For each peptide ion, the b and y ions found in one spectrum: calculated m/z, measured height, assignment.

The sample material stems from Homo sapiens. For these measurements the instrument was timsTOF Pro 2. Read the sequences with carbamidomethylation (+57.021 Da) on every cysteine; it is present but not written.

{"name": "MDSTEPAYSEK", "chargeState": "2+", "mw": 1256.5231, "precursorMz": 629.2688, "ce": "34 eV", "Mz": [1126.490, 1011.463, 924.431, 895.350, 823.383, 694.341, 661.250, 597.288, 564.197, 526.251, 435.154, 363.187, 334.107, 247.075], "relInt": [30, 37, 20, 12, 65, 100, 5, 30, 16, 2, 8, 14, 37, 12], "ion": ["y10", "y9", "y8", "b8", "y7", "y6", "b6", "y5", "b5", "y4", "b4", "y3", "b3", "b2"]}

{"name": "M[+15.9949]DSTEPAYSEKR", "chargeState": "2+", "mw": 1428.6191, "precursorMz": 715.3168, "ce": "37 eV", "Mz": [1282.591, 1080.532, 979.484, 850.442, 748.282, 682.352, 580.192, 519.289, 432.257, 350.102], "relInt": [40, 29, 28, 35, 36, 54, 18, 100, 54, 29], "ion": ["y11", "y9", "y8", "y7", "b7", "y5", "b5", "y4", "y3", "b3"]}

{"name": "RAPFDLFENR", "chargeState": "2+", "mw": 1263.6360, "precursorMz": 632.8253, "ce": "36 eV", "Mz": [1108.542, 1090.532, 1037.505, 976.489, 940.452, 847.446, 793.384, 700.378, 678.357, 587.294, 565.273, 472.267, 418.204, 289.162], "relInt": [27, 22, 44, 42, 20, 24, 31, 42, 53, 100, 16, 23, 24, 40], "ion": ["y9", "b9", "y8", "b8", "y7", "b7", "y6", "b6", "y5", "b5", "y4", "b4", "y3", "y2"]}

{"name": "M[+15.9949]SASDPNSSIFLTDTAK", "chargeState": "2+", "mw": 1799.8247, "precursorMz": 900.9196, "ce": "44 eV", "Mz": [1495.728, 1408.695, 1293.668, 1266.567, 1196.616, 1082.573, 1006.415, 995.541, 908.509, 893.331, 806.299, 795.425, 648.356, 605.224, 535.272, 508.171, 434.225, 393.144, 306.112], "relInt": [22, 67, 63, 61, 27, 53, 54, 48, 10, 66, 40, 18, 56, 59, 19, 100, 61, 77, 67], "ion": ["y14", "y13", "y12", "b12", "y11", "y10", "b10", "y9", "y8", "b9", "b8", "y7", "y6", "b6", "y5", "b5", "y4", "b4", "b3"]}

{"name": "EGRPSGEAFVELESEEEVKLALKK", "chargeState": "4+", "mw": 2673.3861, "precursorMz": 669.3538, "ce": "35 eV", "Mz": [1515.863, 1402.779, 1159.538, 1057.662, 1030.495, 981.543, 931.427, 928.619, 872.491, 822.956, 799.576, 784.358, 758.435, 713.321, 701.893, 700.508, 637.372, 636.815, 593.856, 584.279, 572.413, 515.751, 466.217, 459.329, 357.164, 343.172], "relInt": [25, 23, 21, 47, 43, 32, 80, 26, 24, 100, 25, 94, 64, 34, 76, 23, 82, 37, 45, 11, 31, 30, 34, 59, 11, 20], "ion": ["y13", "y12", "b11", "y9", "b10", "y17++", "b9", "y8", "y15++", "y14++", "y7", "b8", "y13++", "b7", "y12++", "y6", "y11++", "b12++", "y10++", "b6", "y5", "b10++", "b9++", "y4", "b7++", "b3"]}